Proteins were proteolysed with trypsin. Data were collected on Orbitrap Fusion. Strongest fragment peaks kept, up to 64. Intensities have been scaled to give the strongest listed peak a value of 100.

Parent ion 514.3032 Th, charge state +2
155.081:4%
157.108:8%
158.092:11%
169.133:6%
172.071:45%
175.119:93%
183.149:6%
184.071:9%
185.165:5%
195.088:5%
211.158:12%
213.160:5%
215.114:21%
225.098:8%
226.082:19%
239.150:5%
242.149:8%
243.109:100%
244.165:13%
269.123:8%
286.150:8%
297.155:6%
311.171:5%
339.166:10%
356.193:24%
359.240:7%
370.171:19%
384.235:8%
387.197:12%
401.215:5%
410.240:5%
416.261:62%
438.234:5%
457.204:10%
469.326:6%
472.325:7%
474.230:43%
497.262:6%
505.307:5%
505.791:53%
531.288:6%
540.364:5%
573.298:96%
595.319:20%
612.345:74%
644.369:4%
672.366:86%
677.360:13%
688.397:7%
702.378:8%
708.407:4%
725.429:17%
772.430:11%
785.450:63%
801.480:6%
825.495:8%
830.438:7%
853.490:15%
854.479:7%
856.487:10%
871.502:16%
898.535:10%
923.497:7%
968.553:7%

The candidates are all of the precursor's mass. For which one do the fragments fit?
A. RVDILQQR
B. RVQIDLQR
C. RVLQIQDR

Option B, RVQIDLQR. The b and y ions that match come to 5 for A, 10 for B and 5 for C.

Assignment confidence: firm, 99%
Ions assigned: 157.108 is y1-H2O | 158.092 is y1-NH3 | 175.119 is y1 | 239.150 is b2-NH3 | 286.150 is y2-NH3 | 384.235 is b3 | 416.261 is y3 | 505.791 is p-NH3++ | 531.288 is y4 | 595.319 is b5-NH3 | 612.345 is b5 | 644.369 is y5 | 708.407 is b6-NH3 | 725.429 is b6 | 772.430 is y6 | 825.495 is a7 | 853.490 is b7 | 854.479 is y7-NH3 | 871.502 is y7
Likely interfering peptide: NGALVVSPDR, charge 2, m/z 514.28; its peaks: 172.071 is b2 | 243.109 is b3 | 356.193 is b4 | 387.197 is y3 | 474.230 is y4 | 573.298 is y5 | 672.366 is y6 | 785.450 is y7 | 856.487 is y8